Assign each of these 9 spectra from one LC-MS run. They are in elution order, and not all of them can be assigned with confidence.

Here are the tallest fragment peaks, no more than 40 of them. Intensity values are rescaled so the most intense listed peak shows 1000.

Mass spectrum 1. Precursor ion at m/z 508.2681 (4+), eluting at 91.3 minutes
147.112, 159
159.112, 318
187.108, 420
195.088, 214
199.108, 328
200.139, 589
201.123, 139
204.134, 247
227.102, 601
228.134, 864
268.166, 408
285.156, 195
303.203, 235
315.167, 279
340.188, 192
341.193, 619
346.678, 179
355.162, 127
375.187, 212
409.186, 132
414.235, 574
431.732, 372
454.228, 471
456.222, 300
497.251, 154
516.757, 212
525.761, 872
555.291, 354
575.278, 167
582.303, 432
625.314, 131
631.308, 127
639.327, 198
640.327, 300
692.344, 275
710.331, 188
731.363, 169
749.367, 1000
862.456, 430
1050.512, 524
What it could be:
* AEKPHMNLVFIGHVDHGK picked at isotope +1 (90%)
Intensity explained: 35%
Annotated peaks:
y1+ 147.112
y2-NH3+ 187.108
y2+ 204.134
y3+ 341.193
y6++ 346.678
y7++ 375.187
y8++ 431.732
y4+ 456.222
y5+ 555.291
y6+ 692.344
y7-H2O+ 731.363
y7+ 749.367
y8+ 862.456

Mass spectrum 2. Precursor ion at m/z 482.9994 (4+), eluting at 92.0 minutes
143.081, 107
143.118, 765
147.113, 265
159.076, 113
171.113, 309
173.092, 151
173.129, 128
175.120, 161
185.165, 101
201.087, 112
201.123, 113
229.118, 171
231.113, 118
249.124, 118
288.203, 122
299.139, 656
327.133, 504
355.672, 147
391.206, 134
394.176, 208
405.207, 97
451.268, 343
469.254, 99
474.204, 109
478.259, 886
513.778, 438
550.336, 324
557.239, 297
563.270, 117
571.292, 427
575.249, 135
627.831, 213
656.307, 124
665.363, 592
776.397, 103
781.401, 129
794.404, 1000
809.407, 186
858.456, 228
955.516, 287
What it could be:
* YYFTVIDAPGHRDFVK picked at isotope +1 (99%)
Intensity explained: 51%
Annotated peaks:
y1+ 147.113
TV-CO internal 173.129
TV internal 201.123
ID internal 229.118
FT-H2O internal 231.113
FT internal 249.124
a2+ 299.139
b2+ 327.133
y8-H2O++ 469.254
b3+ 474.204
y8++ 478.259
y9++ 513.778
b4-H2O+ 557.239
PGHRD internal 563.270
y10++ 571.292
b4+ 575.249
y11++ 627.831
b5-H2O+ 656.307
y7+ 858.456
y8+ 955.516

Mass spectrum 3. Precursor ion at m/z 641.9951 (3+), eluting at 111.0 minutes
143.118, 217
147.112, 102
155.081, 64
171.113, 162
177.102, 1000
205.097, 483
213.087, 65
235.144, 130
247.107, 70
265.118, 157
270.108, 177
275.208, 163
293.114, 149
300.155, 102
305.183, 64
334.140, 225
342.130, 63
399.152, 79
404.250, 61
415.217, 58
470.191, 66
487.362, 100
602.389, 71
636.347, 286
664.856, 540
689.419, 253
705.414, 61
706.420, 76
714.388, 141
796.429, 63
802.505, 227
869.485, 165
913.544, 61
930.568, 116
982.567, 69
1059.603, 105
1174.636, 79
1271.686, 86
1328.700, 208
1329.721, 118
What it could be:
* DANVHPDDINSLEDIKK picked at isotope +1 (50%)
* DANVHDPDINSLEDIKK picked at isotope +1 (5%)
Two adjacent residues could be the other way round.
Annotated peaks under the best match:
y1+ 147.112
y2+ 275.208
y9+ 1059.603
y10+ 1174.636

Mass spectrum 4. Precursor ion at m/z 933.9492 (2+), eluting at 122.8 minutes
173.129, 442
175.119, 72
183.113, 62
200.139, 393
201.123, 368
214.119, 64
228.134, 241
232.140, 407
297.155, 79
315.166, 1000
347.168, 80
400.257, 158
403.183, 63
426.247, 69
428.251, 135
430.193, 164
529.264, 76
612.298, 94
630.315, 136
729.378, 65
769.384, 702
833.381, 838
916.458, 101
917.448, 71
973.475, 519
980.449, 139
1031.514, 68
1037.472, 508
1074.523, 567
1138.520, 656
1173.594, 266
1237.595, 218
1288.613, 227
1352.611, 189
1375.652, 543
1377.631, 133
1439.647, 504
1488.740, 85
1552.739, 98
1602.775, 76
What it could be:
* TVNVSDITGFPEM[Oxidation]LDGR (98%)
Precursor error: +0.5 ppm; Intensity explained: 65%
Annotated peaks:
a2+ 173.129
y1+ 175.119
b2-H2O+ 183.113
b2+ 201.123
VN internal 214.119
y2+ 232.140
b3-H2O+ 297.155
b3+ 315.166
y3+ 347.168
b7+ 729.378
y7-CH4SO+ 769.384
y7+ 833.381
y8-CH4SO+ 916.458
y9-CH4SO+ 973.475
y8+ 980.449
y9+ 1037.472
y10-CH4SO+ 1074.523
y10+ 1138.520
y14-CH4SO+ 1488.740
y14+ 1552.739
y15-CH4SO+ 1602.775

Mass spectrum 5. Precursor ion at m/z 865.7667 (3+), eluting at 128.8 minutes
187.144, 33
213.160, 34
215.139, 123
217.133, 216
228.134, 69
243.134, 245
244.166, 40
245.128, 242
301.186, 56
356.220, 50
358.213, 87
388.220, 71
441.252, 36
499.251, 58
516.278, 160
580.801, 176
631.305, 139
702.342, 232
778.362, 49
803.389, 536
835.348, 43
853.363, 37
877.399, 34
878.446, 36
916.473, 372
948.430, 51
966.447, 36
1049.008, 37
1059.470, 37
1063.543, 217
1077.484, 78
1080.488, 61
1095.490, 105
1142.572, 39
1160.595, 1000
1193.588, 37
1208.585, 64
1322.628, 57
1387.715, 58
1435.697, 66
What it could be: no confident match

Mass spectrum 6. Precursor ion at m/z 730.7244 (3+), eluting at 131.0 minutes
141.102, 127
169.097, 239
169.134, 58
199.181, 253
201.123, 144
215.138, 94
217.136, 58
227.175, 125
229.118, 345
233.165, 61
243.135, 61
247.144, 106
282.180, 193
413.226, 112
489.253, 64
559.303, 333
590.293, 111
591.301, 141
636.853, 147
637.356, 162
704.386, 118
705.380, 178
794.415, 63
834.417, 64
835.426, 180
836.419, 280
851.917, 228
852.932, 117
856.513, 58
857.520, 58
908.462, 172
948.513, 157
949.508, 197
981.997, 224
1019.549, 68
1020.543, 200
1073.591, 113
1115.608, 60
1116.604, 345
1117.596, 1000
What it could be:
* IIFLDEADALTSDAQAALRR picked at isotope +1 (90%)
Intensity explained: 19%
Annotated peaks:
a2+ 199.181
b2+ 227.175
y12++ 636.853
y12++ isotope 637.356
y16++ 851.917
y17++ 908.462
y18++ 981.997

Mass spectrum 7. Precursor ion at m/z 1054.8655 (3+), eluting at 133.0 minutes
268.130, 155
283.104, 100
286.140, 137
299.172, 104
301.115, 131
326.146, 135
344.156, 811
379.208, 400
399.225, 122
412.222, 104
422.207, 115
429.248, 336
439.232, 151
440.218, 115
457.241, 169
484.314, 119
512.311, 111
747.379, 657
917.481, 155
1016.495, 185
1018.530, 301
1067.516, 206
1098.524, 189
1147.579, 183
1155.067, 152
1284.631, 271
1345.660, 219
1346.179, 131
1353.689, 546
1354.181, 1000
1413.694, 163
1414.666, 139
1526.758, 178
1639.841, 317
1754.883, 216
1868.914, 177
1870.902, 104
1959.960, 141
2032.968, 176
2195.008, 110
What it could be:
* GLDIEGVVM[Oxidation]VVNYDIPDSPETYVHRIGR picked at isotope +3 (60%)
Annotated peaks:
b3-H2O+ 268.130
b3+ 286.140
b4+ 399.225
y17++ 1016.495
y13+ 1526.758
y14+ 1639.841
y15+ 1754.883
b18-CH4SO+ 1868.914

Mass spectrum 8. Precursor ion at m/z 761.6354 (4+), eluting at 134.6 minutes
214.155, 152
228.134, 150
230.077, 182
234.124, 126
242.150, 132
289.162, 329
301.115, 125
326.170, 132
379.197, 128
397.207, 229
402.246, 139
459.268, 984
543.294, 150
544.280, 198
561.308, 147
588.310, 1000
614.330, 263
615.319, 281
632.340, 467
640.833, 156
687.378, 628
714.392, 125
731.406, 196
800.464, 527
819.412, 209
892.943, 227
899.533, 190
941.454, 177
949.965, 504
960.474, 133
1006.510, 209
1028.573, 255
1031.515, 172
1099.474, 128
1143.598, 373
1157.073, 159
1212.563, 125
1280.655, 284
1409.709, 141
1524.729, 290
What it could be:
* QITAFAVGDGAINFIDEHDEVLVEGIGGR picked at isotope +1 (99%)
Intensity explained: 92%
Annotated peaks:
a2+ 214.155
IN internal 228.134
GDG internal 230.077
b2+ 242.150
y3+ 289.162
GDGA internal 301.115
b3-NH3+ 326.170
b4-NH3+ 397.207
y4+ 402.246
y5+ 459.268
b5-H2O+ 543.294
b5-NH3+ 544.280
b5+ 561.308
y6+ 588.310
b6-H2O+ 614.330
b6-NH3+ 615.319
b6+ 632.340
y12++ 640.833
y7+ 687.378
b7+ 731.406
y8+ 800.464
y15++ 819.412
y16++ 892.943
y9+ 899.533
b18-H2O++ 941.454
y17++ 949.965
b10+ 960.474
y18++ 1006.510
y10+ 1028.573
b11+ 1031.515
y11+ 1143.598
y12+ 1280.655
y13+ 1409.709
y14+ 1524.729

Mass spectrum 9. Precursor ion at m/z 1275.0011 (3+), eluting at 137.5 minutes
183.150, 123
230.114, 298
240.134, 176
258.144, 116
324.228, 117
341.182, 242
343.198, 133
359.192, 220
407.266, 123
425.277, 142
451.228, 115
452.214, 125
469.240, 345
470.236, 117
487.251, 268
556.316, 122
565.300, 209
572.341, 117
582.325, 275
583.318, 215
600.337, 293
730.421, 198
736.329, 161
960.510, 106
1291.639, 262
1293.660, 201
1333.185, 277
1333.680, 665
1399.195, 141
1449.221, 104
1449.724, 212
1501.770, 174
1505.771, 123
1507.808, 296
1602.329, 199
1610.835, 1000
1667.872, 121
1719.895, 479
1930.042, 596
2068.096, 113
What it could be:
* GSITQIPILTMPGDDITHPIPDLTGYITEGQIVASR picked at isotope +3 (90%)
Intensity explained: 79%
Annotated peaks:
TQ internal 230.114
b3-H2O+ 240.134
b3+ 258.144
IPI internal 324.228
b4-H2O+ 341.182
ITQ internal 343.198
b4+ 359.192
PILT internal 425.277
b5-H2O+ 469.240
b5+ 487.251
PILTM internal 556.316
a6+ 572.341
b6-H2O+ 582.325
b6-NH3+ 583.318
b6+ 600.337
y7+ 730.421
y9+ 960.510
y25++ 1333.185
y25++ isotope 1333.680
y27++ 1449.221
y27++ isotope 1449.724
y28++ 1505.771
y14+ 1507.808
y30-NH3++ 1602.329
y30++ 1610.835
y16+ 1719.895
y18+ 1930.042

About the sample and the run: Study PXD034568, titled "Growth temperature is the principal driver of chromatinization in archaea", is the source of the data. Anaerobic 10-day cultures pelleted; PreOmics iST kit lysis, sonication, Trypsin/LysC digestion; 100 µg loaded. Label-free DDA on Q Exactive with nano- or micro-flow C18 LC, positive mode, HCD top-12/top-10. Sample conditions: organism: Methanomassiliicoccus luminyensis; strain: DSM 25720; material: cells; extract: whole cell extract; time: 10 days growth. Protease used: trypsin. Fragmentation was carried out by HCD, with Q Exactive as the instrument.